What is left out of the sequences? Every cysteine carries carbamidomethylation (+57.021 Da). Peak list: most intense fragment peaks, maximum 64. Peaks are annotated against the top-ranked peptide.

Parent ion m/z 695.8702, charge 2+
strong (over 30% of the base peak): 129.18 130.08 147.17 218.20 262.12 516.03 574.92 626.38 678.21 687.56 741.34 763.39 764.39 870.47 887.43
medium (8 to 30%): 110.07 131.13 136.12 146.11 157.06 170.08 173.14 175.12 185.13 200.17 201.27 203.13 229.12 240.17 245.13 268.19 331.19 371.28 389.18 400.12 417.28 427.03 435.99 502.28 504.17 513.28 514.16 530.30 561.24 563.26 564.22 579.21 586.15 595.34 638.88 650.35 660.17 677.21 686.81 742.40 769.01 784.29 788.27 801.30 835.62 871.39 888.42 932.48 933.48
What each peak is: 147.17 = y1 +K; 218.20 = y2 +A; 331.19 = y3 +I; 650.35 = y5 +EW(kyn); 400.12 = b3 +RQD; 513.28 = b4 +L; 626.38 = b5 +I; 741.34 = b6 +D; 870.47 = b7 +E; 200.17 = y2-H2O; 268.19 = b2-NH3; 129.18 = a1 or y1-H2O; 686.81 = p-H2O++; 742.40 = b6 M+1; 871.39 = b7 M+1
Candidates, best first:
* RQDLIDEW(kyn)IAK	90%
PTMs: oxidation to kynurenine on W8
Elemental formula: C61H99N17O20
Calculated monoisotopic mass: 1389.7252 Da
Share of listed intensity explained: 34%
Cleavages seen: 8 of 10
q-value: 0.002
Source protein: Histone acetyltransferase KAT7 (Kat7, Q5SVQ0)
Position in protein: 579-589
Neutral mass: 1389.726 Da
Residues the ladder does not order: R1-D3

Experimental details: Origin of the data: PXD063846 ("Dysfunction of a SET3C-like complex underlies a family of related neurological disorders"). The sample was sourced from Mus musculus. The study asks how neurodevelopmental disorder genes TBLR1, ANKRD11 and SETD5 assemble with the NCoR corepressor into a SET3C-like complex, and whether pathogenic missense mutations disrupt it. Tagged wild-type or mutant baits (TBLR1-mCherry in TBLR1-null Flp-In T-REx 293 cells, EGFP-ANKRD11, EGFP-SETD5) were immunoprecipitated in triplicate transfections and co-purifying proteins were identified by mass spectrometry. The peptides result from digestion with trypsin. MS2 fragmentation method: HCD. Low-resolution MS/MS; allow 0.5 m/z on fragment masses.